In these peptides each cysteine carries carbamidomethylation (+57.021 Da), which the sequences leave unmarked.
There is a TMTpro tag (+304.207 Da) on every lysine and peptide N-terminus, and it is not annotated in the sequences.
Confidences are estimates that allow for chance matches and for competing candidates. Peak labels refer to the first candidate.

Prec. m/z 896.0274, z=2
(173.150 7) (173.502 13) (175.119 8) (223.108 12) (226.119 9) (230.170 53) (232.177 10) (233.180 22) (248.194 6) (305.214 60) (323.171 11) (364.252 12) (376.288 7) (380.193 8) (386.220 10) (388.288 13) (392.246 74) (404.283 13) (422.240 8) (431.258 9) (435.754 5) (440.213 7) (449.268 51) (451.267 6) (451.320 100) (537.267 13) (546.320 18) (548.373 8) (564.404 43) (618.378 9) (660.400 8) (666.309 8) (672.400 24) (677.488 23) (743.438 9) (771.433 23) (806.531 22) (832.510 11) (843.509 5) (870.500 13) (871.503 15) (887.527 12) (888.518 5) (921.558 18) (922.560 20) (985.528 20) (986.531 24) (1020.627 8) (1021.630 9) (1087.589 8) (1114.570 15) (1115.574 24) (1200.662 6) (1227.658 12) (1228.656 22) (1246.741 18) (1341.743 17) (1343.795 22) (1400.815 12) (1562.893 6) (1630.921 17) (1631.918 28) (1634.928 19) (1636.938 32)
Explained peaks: 451.32: y1; 564.40: y2; 677.49: y3; 806.53: y4; 921.56: y5; 1020.63: y6; 392.25: b1; 449.27: b2; 546.32: b3; 771.43: b5; 870.50: b6; 985.53: b7; 1114.57: b8; 1227.66: b9; 431.26: b2-H2O; 364.25: a1; 743.44: a5; 226.12: internal PQ; 323.17: internal PPQ; 380.19: internal GPPQ; 422.24: internal PPQV; 440.21: internal PQVD; 537.27: internal PPQVD; 666.31: internal PPQVDE; 305.21: cleaved tag; 871.50: b6 isotope; 922.56: y5 isotope; 986.53: b7 isotope; 1021.63: y6 isotope
Peptide candidates:
* SGPPQVDELLK - very strong
PTMs: only the fixed ones
Molecular formula: C68[13C]14H137N15[15N]4O24
Theoretical neutral mass: 1790.0435 Da
Precursor mass error: -1.8 ppm
Explained intensity: 57%
Bond coverage: 9 of 10
Taxon: Rattus norvegicus
Residues whose order the peaks leave open: P4-Q5

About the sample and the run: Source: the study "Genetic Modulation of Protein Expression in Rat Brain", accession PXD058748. Source organism: Rattus norvegicus. Digested with trypsin. Instrument: Orbitrap Fusion (fragmentation by HCD).